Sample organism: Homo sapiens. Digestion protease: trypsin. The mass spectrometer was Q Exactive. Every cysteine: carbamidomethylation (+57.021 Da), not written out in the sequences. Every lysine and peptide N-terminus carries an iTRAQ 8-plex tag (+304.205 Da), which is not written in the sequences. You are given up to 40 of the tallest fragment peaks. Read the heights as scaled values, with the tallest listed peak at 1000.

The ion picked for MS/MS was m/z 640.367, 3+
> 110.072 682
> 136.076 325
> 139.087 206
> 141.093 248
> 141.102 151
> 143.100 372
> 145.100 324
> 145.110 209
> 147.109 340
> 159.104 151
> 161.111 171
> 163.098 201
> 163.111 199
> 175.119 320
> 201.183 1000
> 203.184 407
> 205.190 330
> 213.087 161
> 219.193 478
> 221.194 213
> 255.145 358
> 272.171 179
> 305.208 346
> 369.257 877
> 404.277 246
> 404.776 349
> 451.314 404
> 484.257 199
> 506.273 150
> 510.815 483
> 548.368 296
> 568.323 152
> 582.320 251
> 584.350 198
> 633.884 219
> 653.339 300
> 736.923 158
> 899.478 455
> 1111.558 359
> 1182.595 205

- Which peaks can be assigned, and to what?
  175.119 (y1), 272.171 (y2), 506.273 (y4), 653.339 (y5), 899.478 (y7), 1111.558 (y9), 1182.595 (y10), 369.257 (b1^2+), 404.776 (b2^2+), 510.815 (b4^2+), 584.350 (b5^2+), 633.884 (b6^2+), 255.145 (y2-NH3), 136.076 (imm(Y))

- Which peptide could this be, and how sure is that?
  1. KAPDFVFYAPR - 0.99

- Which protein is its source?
  Moesin (MSN, P26038), residues 263 to 273 (not unique: other genes encoding it, 2).